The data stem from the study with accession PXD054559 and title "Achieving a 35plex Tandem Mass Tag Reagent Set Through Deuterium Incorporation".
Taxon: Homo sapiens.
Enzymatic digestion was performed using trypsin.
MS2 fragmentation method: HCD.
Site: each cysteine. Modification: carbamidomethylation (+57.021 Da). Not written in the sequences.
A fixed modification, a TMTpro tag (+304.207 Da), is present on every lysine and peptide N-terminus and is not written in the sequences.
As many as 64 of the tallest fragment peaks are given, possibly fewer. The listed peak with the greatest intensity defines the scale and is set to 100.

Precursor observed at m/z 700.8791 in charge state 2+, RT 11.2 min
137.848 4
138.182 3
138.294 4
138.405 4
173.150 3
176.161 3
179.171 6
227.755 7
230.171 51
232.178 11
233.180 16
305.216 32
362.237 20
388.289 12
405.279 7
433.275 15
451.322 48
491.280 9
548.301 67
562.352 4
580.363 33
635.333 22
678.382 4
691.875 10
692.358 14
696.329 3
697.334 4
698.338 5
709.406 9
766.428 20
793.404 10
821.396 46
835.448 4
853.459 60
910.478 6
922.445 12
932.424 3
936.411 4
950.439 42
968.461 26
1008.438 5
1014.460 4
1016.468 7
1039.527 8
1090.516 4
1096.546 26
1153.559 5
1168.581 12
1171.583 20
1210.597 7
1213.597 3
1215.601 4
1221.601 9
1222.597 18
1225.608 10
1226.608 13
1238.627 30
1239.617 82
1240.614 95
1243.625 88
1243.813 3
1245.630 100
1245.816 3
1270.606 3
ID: GADSGEEK - firm, 99%
Modifications: only the fixed ones | Elemental formula: C46[13C]14H99N11[15N]4O22 | Precursor mass error: -0.3 ppm | Matched intensity: 40% | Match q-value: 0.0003 | Organism: Homo sapiens | Order taken from the database: none
Peaks accounted for:
tag ion	305.216
b1	362.237
a2	405.279
b2	433.275
y1	451.322
b3	548.301
y2-H2O	562.352
y2	580.363
b4	635.333
precursor-H2O 2+	691.875
b5	692.358
y3	709.406
y4	766.428
a6	793.404
b6	821.396
y5-H2O	835.448
y5	853.459
a7	922.445
b7-H2O	932.424
b7	950.439
y7	1039.527